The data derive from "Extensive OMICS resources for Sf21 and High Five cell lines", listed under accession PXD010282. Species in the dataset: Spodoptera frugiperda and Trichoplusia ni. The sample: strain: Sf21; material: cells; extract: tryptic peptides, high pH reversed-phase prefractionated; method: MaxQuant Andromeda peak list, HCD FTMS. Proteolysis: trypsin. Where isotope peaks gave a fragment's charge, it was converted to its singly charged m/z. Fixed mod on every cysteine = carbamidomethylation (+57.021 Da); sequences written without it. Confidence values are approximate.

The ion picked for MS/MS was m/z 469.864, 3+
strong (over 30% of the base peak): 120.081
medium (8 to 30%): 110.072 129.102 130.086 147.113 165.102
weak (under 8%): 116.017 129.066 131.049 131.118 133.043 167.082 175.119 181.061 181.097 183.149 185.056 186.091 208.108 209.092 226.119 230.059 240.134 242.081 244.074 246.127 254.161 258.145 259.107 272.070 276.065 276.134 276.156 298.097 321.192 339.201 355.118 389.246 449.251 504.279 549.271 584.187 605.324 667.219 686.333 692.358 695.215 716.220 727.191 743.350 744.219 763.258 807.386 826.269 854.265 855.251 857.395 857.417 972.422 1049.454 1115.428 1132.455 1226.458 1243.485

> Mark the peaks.
y1 at 147.11, y2 at 276.16, y3 at 389.25, y4 at 549.27, y5 at 686.33, y6 at 743.35, y7 at 857.40, y8 at 972.42, y9 at 1132.46, b2 at 276.13, y1-H2O at 129.10, y1-NH3 at 130.09, y2-H2O at 258.15, y9-NH3 at 1115.43, b2-NH3 at 259.11, int(CD) at 276.07, int(HC) at 298.10, int(GHC) at 355.12, immonium H at 110.07, immonium F at 120.08, immonium C(cam) at 133.04

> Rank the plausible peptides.
  FQCDNGHCIEK [99%]

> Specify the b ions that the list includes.
b2.